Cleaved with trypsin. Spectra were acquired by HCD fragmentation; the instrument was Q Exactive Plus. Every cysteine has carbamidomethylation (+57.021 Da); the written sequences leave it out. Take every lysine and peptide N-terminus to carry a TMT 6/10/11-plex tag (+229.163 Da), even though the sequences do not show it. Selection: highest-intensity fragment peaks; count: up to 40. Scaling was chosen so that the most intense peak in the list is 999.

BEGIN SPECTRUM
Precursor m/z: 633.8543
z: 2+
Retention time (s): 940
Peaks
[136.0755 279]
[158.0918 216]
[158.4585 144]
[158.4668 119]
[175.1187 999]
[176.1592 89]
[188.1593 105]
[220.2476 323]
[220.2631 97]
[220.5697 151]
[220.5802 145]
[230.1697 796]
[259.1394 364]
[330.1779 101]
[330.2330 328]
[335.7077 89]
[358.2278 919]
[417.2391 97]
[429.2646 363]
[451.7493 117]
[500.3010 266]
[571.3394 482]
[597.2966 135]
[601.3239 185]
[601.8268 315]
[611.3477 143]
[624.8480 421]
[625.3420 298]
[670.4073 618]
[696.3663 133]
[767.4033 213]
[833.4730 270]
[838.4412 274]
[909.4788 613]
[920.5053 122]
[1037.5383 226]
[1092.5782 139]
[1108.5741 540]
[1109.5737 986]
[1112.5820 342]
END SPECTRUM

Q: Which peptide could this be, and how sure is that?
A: QAAAVYSATR (very strong)

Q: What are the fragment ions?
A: {"136.0755": "immonium Y", "158.0918": "y1-17", "175.1187": "y1", "230.1697": "whole tag", "259.1394": "y2-17", "330.1779": "y3-17", "330.2330": "a1", "358.2278": "b1", "429.2646": "b2", "500.3010": "b3", "571.3394": "b4", "597.2966": "y5", "624.8480": "precursor-18^2", "625.3420": "precursor-17^2", "670.4073": "b5", "696.3663": "y6", "767.4033": "y7", "833.4730": "b6", "838.4412": "y8", "909.4788": "y9", "920.5053": "b7", "1092.5782": "b9"}

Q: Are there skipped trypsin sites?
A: No, none.

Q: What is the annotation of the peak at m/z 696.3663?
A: mz=696.3663; ion=y6; description=the last 6 residues (VYSATR), charge 1+

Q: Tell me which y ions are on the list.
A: y1, y5, y6, y7, y8 and y9.